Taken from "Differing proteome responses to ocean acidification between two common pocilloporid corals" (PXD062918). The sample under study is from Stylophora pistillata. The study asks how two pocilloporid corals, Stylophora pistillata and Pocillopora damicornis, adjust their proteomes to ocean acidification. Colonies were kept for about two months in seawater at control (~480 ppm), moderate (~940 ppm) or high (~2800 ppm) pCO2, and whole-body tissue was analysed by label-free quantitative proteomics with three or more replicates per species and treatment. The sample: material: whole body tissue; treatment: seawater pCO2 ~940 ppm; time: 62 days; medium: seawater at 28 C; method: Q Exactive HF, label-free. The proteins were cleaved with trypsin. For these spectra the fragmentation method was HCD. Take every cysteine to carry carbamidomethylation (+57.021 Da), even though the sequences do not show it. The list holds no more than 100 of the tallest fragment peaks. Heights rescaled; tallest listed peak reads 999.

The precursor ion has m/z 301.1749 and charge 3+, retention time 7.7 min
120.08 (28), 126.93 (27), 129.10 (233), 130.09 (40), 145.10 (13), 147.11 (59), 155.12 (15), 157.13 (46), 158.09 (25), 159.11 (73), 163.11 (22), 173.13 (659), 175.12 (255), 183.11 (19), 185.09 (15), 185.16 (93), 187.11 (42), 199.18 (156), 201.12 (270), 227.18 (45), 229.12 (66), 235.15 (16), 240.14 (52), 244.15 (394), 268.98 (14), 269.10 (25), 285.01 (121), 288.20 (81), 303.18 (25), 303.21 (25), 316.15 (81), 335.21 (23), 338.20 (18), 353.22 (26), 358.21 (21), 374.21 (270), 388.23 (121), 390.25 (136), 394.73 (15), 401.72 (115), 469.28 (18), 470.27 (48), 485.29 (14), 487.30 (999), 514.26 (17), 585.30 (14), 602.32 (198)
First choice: VSLDPSKR
Confidence: secure, 99%
Formula: C38H68N12O13; Calculated monoisotopic mass: 900.5029 Da; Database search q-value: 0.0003; Protein match: Coronin (CORO7, A0A2B4SZI4); Residues: 309-316; Taxon: Stylophora pistillata
Fragment annotation: 487.30 (y4+), 173.13 (internal SL-CO), 244.15 (y4++), 201.12 (internal SL), 175.12 (y1+), 602.32 (y5+), 390.25 (y3+), 401.72 (y7++), 316.15 (internal SLD), 159.11 (a2+), 229.12 (internal LD), 470.27 (y4-NH3+), 187.11 (b2+), 303.21 (y2+), 158.09 (y1-NH3+), 358.21 (y6++), 183.11 (internal SL-H2O), 469.28 (y4-H2O+), 235.15 (y4-H2O++), 185.09 (internal PS), 585.30 (y5-NH3+)